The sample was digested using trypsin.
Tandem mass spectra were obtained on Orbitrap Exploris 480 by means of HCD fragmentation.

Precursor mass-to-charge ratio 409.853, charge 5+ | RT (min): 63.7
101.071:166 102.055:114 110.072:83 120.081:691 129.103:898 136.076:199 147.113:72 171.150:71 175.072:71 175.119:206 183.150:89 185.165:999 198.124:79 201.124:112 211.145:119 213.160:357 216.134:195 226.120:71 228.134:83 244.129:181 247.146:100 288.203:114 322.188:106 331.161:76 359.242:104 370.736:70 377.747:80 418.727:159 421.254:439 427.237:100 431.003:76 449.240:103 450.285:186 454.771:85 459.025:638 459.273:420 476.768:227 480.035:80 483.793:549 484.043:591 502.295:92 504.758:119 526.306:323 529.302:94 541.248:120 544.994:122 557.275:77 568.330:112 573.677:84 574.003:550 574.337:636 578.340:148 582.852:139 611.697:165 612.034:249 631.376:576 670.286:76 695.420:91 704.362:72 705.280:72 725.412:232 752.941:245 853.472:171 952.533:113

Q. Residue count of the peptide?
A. Peptide length = 17 residues.

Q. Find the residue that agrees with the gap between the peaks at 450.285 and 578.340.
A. The distance between the peaks is 128.055, which fits the residue mass of glutamine (Q), 128.059.

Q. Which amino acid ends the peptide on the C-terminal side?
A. R = arginine.

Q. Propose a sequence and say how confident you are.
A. LVLSKN(+0.98)KPLVVQFQKFR (fairly high)

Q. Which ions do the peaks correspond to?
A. 185.165 -> a2, 120.081 -> imm(F), 574.337 -> y9-17^2, 631.376 -> y10^2, 574.003 -> y14^3, 421.254 -> y10^3, 213.160 -> b2, 526.306 -> y8^2, 612.034 -> y15^3 13C, 752.941 -> y12^2, 725.412 -> y5, 476.768 -> y7^2, 175.119 -> y1, 216.134 -> int(SK), 450.285 -> y3, 244.129 -> int(KN(+0.98)), 853.472 -> y6, 101.071 -> imm(Q), 611.697 -> y15^3, 418.727 -> y6-17^2, 578.340 -> y4, 582.852 -> y9^2, 544.994 -> y13^3, 211.145 -> int(PL), 952.533 -> y7, 201.124 -> int(LS), 322.188 -> y2, 427.237 -> y6^2, 502.295 -> y12^3, 695.420 -> y11^2, 183.150 -> int(PL-28), 228.134 -> int(VQ), 198.124 -> int(SK-18), 331.161 -> int(SKN(+0.98))

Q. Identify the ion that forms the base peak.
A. The peak at m/z 185.165 is the ion a2, which here means the first 2 residues (LV), charge 1+, minus CO.